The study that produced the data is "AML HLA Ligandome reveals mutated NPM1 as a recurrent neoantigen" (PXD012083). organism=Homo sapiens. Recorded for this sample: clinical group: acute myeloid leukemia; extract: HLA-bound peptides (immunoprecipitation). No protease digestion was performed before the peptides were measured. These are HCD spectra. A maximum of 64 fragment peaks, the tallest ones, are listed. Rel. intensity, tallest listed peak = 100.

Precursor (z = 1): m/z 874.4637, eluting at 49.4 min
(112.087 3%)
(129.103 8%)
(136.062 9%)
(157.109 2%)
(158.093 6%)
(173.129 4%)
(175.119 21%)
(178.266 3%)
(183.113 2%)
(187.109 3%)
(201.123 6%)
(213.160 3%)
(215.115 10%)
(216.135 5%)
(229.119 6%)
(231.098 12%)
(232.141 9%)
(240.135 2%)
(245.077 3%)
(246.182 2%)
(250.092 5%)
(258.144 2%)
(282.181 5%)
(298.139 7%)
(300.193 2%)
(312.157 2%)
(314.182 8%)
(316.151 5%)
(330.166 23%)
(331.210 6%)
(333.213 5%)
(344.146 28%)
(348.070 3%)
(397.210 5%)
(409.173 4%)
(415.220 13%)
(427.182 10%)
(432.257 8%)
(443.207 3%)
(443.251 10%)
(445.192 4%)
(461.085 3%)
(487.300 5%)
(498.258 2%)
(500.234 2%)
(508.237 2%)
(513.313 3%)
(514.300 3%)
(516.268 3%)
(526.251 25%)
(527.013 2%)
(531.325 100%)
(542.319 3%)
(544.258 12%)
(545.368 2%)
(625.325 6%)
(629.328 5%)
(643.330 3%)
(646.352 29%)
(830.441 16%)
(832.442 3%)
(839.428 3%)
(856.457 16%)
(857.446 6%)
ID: VEDVTVGR, probability 0.99
Modified residues: none
Molecular formula: C36H63N11O14
Calculated monoisotopic mass: 873.4556 Da
Precursor mass error: +0.9 ppm
Share of listed intensity explained: 62%
Bond coverage: 6 of 7
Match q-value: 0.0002
Observed mass: 873.456 Da
Order not shown by the fragments: V1-E2
Ion assignments:
175.119  y1
232.141  y2
331.210  y3
432.257  y4
531.325  y5
646.352  y6
229.119  b2
344.146  b3
544.258  b5
643.330  b6
157.109  y1-H2O
513.313  y5-H2O
514.300  y5-NH3
629.328  y6-NH3
526.251  b5-H2O
625.325  b6-H2O
201.123  a2
316.151  a3
516.268  a5
856.457  precursor-H2O
240.135  internal TVG-H2O
245.077  internal ED
258.144  internal TVG
282.181  internal VTV-H2O
300.193  internal VTV
415.220  internal DVTV
445.192  internal EDVT
112.087  immonium R-NH3